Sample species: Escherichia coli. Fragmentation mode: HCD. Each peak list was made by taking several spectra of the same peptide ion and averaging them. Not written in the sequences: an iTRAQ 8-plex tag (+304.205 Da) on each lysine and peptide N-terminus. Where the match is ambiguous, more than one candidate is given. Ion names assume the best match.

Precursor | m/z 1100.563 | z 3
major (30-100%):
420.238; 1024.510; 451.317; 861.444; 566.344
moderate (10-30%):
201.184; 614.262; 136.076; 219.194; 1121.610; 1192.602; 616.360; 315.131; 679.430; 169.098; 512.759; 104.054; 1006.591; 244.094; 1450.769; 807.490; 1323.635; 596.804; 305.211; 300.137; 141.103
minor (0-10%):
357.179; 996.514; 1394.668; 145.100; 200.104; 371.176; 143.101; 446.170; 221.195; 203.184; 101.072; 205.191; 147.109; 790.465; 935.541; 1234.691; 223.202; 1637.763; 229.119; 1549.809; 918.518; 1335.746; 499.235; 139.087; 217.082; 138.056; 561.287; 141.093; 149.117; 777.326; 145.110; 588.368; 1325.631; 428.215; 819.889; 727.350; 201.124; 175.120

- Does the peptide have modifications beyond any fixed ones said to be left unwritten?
  Negative.

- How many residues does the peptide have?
  Number of residues: 24.

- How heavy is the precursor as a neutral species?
  3298.667 Da, which is the difference m/z − 1.00728 multiplied by 3.

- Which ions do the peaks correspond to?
  b1 = 420.238; b6 = 1024.510; y1 = 451.317; b5 = 861.444; y2 = 566.344; int(PAMAQD) = 614.262; Imm-Y = 136.076; y7 = 1121.610; b8 = 1192.602; b3 = 616.360; int(AQD) = 315.131; y3 = 679.430; int(PA) = 169.098; Imm-M = 104.054; y6 = 1006.591; int(QD) = 244.094; y10 = 1450.769; y4 = 807.490; b9 = 1323.635; whole tag = 305.211; int(PAM) = 300.137; int(PA-CO) = 141.103; int(QDL) = 357.179; a6 = 996.514; b10 = 1394.668; int(AQ) = 200.104; int(PAMA) = 371.176; int(MAQD) = 446.170; Imm-Q = 101.072; y4-NH3 = 790.465; y5 = 935.541; y8 = 1234.691; b12 = 1637.763; int(DL) = 229.119; y5-NH3 = 918.518; y9 = 1335.746; int(PAMAQ) = 499.235; int(DT) = 217.082; a3 = 588.368; int(AQDL) = 428.215; int(DL-CO) = 201.124

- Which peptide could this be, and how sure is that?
  DPVMNYPAMAQDLVDTLDAQQIDK - confident